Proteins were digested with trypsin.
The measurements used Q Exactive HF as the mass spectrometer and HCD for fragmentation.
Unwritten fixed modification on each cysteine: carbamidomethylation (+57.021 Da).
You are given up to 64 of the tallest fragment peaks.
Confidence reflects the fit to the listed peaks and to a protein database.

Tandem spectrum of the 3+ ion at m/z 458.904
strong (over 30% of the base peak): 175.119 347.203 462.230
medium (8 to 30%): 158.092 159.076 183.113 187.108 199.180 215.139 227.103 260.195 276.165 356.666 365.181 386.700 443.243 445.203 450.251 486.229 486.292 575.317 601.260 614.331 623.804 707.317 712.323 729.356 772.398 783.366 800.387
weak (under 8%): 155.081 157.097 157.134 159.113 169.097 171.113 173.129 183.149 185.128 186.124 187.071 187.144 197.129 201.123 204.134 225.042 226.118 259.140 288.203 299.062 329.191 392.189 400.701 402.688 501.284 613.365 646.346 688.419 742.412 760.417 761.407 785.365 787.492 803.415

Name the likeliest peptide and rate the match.
KDRVDDALN(deam)ATR, probability 0.99

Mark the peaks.
157.134 internal AL-CO, 158.092 y(1)-NH3, 159.076 internal DA-CO, 175.119 y(1), 185.128 internal AL, 187.071 internal DA, 226.118 b(2)-H2O, 227.103 b(2)-NH3, 259.140 y(2)-NH3, 276.165 y(2), 329.191 y(3)-H2O, 347.203 y(3), 356.666 b(6)-NH3++, 365.181 b(6)++, 392.189 b(7)-NH3++, 400.701 b(7)++, 445.203 y(4)-NH3, 462.230 y(4), 486.229 internal DRVD, 575.317 y(5), 614.331 b(5), 623.804 y(11)++, 646.346 y(6), 712.323 b(6)-NH3, 729.356 b(6), 772.398 a(7), 783.366 b(7)-NH3, 800.387 b(7)

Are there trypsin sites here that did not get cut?
The missed-cleavage count is 2, with no cut after K1 and R3.